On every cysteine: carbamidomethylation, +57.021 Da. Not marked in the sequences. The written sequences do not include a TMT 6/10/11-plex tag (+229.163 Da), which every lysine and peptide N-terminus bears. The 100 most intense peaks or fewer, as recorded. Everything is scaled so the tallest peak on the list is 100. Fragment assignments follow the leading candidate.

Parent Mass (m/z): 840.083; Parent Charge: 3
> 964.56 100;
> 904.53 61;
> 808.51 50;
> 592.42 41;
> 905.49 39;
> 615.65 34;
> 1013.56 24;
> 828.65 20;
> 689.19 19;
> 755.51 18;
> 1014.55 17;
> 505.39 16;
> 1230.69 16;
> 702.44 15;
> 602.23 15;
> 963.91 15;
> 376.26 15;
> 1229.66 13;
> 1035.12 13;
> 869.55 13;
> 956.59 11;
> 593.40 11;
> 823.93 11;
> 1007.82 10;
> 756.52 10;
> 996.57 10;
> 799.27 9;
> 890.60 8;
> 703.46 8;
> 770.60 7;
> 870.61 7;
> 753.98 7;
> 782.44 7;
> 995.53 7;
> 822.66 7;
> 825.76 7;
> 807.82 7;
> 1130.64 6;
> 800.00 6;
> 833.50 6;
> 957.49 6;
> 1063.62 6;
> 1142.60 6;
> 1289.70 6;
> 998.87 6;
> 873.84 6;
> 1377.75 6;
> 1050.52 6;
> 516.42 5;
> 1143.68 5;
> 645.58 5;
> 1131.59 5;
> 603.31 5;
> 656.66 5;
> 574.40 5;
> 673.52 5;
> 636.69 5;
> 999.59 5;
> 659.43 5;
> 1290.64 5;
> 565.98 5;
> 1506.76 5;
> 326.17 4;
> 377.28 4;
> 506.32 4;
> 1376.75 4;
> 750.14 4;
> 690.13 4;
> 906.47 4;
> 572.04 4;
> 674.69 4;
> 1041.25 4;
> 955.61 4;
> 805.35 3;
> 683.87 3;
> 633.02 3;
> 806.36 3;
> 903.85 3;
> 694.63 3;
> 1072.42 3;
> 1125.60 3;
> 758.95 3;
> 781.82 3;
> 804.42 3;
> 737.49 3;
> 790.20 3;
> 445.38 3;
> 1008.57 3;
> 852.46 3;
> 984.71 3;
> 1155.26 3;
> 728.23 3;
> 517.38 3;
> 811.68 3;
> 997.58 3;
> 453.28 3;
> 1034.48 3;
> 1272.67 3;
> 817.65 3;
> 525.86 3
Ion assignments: 376.26 is y(1)+ +K; 505.39 is y(2)+ +E; 592.42 is y(3)+ +S; 755.51 is y(4)+ +Y; 869.55 is y(5)+ +N; 956.59 is y(6)+ +S; 1013.56 is y(7)+ +G; 1142.60 is y(8)+ +E; 1289.70 is y(9)+ +F; 445.38 is b(3)+ +GSA; 516.42 is b(4)+ +A; 702.44 is b(5)+ +W; 833.50 is b(6)+ +M; 904.53 is b(7)+ +A; 1130.64 is b(9)+ +PE; 1229.66 is b(10)+ +V; 615.65 is b(10)++; 1376.75 is b(11)+ +F; 689.19 is b(11)++; 963.91 is b(16)++; 1007.82 is b(17)++ +S; 574.40 is y(3)-H2O+; 737.49 is y(4)-H2O+; 852.46 is y(5)-NH3+; 995.53 is y(7)-H2O+; 996.57 is y(7)-NH3+; 1125.60 is y(8)-NH3+; 377.28 is y(1)+ M+1; 506.32 is y(2)+ M+1; 593.40 is y(3)+ M+1; 703.46 is b(5)+ M+1; 756.52 is y(4)+ M+1; 870.61 is y(5)+ M+1; 905.49 is b(7)+ M+1; 957.49 is y(6)+ M+1; 997.58 is y(7)-NH3+ M+1; 1014.55 is y(7)+ M+1; 1131.59 is b(9)+ M+1; 1143.68 is y(8)+ M+1; 1290.64 is y(9)+ M+1
Hits:
1. GSAAWMAPEVFEGSNYSEK (firm)
PTMs: only the fixed ones
Formula: C107[13C]8H170N24[15N]2O35S
Calculated monoisotopic mass: 2517.2252 Da
Bonds covered: 15 of 18
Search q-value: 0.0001
From protein: Mitogen-activated protein kinase kinase kinase 7 (MAP3K7, O43318)
Protein positions: 191-209
Organism: Homo sapiens
Residues whose order the peaks leave open: G1-A3, P8-E9

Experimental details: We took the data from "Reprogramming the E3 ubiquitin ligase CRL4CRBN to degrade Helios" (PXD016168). The sample material stems from Homo sapiens. The sample: run type: fraction series; strain: Jurkat; material: cells; health: T-cell acute lymphoblastic leukemia cell line; time: 4 hours; tmt channels: vehicle (DMSO) x3, ALV1 1 µM, ALV2 1 µM; fraction: 8. Proteolytic enzyme: trypsin. MS instrument: Orbitrap Fusion Lumos | fragmentation: CID. Fragment tolerance: 0.5 m/z.